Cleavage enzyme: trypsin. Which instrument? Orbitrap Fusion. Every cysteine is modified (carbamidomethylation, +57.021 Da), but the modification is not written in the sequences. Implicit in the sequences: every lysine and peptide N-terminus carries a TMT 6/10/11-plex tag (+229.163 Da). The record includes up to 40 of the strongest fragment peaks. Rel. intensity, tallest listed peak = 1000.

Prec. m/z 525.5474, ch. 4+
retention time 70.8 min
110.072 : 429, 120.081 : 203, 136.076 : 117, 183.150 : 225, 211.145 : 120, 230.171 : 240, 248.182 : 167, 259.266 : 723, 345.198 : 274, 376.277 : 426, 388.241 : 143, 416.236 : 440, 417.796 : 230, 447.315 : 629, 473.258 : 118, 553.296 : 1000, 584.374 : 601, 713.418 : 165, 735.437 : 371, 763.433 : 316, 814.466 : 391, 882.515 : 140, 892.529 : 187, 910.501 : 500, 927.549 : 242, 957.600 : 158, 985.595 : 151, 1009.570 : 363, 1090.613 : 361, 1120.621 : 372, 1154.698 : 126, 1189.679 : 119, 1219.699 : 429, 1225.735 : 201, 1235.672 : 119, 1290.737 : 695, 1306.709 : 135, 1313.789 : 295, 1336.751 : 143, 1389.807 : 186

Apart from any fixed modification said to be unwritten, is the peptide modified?
Yes. What should be reported: deamidation on N1.

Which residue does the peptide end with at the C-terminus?
K, lysine.

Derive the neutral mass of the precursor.
With 1.00728 as the proton mass, (m/z − 1.00728) × 4 = 2098.160 Da.

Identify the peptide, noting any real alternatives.
N[+0.9840]AHPLFVYLTEHAK - 0.99

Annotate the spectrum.
553.296 b3, 447.315 y2, 584.374 y3, 910.501 b6, 416.236 b2, 110.072 immonium H, 376.277 y1, 814.466 y5, 735.437 a5, 1009.570 b7, 1090.613 y7, 763.433 b5, 345.198 b1, 927.549 y6, 230.171 whole tag, 183.150 int PL-CO, 120.081 immonium F, 713.418 y4, 388.241 a2, 1336.751 y9, 211.145 int PL, 1189.679 y8, 136.076 immonium Y

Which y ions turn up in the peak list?
y1, y2, y3, y4, y5, y6, y7, y8 and y9.

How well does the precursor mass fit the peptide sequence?
Theory gives m/z 525.5477; the error is then -0.6 ppm.

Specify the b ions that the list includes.
b1, b2, b3, b5, b6 and b7.

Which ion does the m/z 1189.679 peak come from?
The peak at m/z 1189.679 belongs to y8, i.e. the last 8 residues (VYLTEHAK), charge 1+.